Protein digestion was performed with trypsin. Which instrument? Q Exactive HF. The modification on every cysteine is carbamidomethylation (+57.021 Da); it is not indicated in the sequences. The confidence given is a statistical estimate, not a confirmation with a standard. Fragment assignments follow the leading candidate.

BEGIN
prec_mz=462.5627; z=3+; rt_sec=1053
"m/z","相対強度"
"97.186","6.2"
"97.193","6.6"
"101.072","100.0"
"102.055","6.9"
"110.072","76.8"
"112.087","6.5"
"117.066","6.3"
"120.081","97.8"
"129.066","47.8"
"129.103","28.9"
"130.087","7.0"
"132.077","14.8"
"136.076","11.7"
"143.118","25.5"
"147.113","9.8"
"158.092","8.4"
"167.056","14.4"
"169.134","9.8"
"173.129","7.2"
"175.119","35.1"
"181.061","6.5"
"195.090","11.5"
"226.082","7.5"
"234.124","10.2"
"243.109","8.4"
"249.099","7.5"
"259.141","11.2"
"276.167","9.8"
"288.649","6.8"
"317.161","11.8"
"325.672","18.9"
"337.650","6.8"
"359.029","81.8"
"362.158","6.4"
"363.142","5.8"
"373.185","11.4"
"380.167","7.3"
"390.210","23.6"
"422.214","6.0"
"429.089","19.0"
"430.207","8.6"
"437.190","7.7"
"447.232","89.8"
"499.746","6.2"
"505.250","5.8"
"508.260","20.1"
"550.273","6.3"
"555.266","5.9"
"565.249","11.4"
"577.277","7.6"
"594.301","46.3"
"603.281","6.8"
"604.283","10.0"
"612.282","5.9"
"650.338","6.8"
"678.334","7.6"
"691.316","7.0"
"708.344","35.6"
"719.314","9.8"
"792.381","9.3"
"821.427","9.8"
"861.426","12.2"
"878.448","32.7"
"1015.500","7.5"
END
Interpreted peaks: 101.07 -> a2, 110.07 -> immonium H, 112.09 -> immonium R-NH3, 120.08 -> immonium F, 129.07 -> b2, 158.09 -> y1-NH3, 175.12 -> y1, 195.09 -> internal HG, 226.08 -> b3-NH3, 243.11 -> b3, 259.14 -> y2-NH3, 276.17 -> y2, 288.65 -> y5-H2O 2+, 373.19 -> y3-NH3, 380.17 -> internal NQH, 390.21 -> y3, 422.21 -> internal HGIN, 430.21 -> y4-NH3, 437.19 -> internal NQHG, 447.23 -> y4, 499.75 -> y9-NH3 2+, 508.26 -> y9 2+, 565.25 -> b6, 577.28 -> y5-NH3, 594.30 -> y5, 650.34 -> a7, 678.33 -> b7, 691.32 -> y6-NH3, 708.34 -> y6, 792.38 -> b8, 821.43 -> y7, 861.43 -> y8-NH3, 878.45 -> y8, 1015.50 -> y9
Candidate sequences:
- GANQHGINFGNTR | 99%
PTMs: none; Mass error: +4.8 ppm; Matched intensity: 68%; Bond coverage: 11 of 12; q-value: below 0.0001; Observed mass: 1384.666 Da